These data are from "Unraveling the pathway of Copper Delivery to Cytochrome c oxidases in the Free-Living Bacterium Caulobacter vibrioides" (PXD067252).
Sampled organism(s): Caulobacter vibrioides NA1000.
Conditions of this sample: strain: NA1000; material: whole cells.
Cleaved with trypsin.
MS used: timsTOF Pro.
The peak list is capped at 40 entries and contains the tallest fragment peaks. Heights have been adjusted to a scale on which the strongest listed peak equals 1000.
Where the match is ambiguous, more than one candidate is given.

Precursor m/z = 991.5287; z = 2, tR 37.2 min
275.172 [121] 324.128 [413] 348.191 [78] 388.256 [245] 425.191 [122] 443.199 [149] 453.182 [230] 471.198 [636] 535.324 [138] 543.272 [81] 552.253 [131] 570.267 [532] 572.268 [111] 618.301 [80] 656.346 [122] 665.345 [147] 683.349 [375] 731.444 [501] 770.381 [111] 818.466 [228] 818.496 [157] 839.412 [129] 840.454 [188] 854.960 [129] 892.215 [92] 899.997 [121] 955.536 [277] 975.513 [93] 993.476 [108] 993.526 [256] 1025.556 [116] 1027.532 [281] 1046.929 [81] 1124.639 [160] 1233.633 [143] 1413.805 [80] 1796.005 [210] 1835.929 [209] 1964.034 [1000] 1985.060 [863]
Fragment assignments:
ion	m/z
b4	471.198
b5	570.267
y6	731.444
b3	324.128
b6	683.349
b10	1027.532
y8	955.536
y3	388.256
b4-H2O	453.182
y7	818.466
y16	1796.005
b17	1835.929
b6-H2O	665.345
y4	535.324
b5-H2O	552.253
b8-H2O	839.412
y2	275.172
b7	770.381
Likeliest peptide: EGHFVLSSGLHSPVFLQK (very strong)
Formula: C92H140N24O25; Theoretical neutral mass: 1981.0421 Da; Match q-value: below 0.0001; Source protein: Orotate phosphoribosyltransferase (pyrE, B8H621); Position in protein: 18-35; Taxon: Caulobacter vibrioides; Order not fixed by the main ion series: E1-G2, S8-L10, P13-V14